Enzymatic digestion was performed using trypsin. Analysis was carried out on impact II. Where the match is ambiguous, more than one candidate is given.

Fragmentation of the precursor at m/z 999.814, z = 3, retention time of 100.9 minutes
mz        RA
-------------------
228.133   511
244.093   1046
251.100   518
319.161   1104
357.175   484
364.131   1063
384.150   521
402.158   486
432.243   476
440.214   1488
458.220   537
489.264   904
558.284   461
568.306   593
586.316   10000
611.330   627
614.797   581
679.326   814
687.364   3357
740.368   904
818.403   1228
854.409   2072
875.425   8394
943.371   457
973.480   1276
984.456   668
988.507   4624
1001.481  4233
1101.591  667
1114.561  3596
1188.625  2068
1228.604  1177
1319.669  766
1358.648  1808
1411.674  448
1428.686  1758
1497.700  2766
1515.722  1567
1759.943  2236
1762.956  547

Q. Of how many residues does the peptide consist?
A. 28 residues long.

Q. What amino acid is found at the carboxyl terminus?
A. K = lysine.

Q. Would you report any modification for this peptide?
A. No, none to report.

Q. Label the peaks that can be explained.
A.
319.16 → y3
432.24 → y4
489.26 → y5
586.32 → y6
687.36 → y7
818.40 → y8
875.43 → y9
988.51 → y10
1101.59 → y11
1188.63 → y12
1319.67 → y13
611.33 → b6
740.37 → b7
854.41 → b8
1001.48 → b9
1114.56 → b10
1228.60 → b11
679.33 → b12++
1428.69 → b13
1515.72 → b14
568.31 → y6-H2O
984.46 → b9-NH3
1497.70 → b14-H2O
973.48 → a9
228.13 → internal IN
244.09 → internal EN
251.10 → internal SY
357.18 → internal IEN
402.16 → internal NEAS
440.21 → internal PGLGD

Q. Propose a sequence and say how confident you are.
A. GVFHGIENFINEASYMSILGMTPGLGDK
Confidence in the match: confident
Could also be: none found

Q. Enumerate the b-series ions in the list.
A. b6, b7, b8, b9, b10, b11, b12, b13 and b14.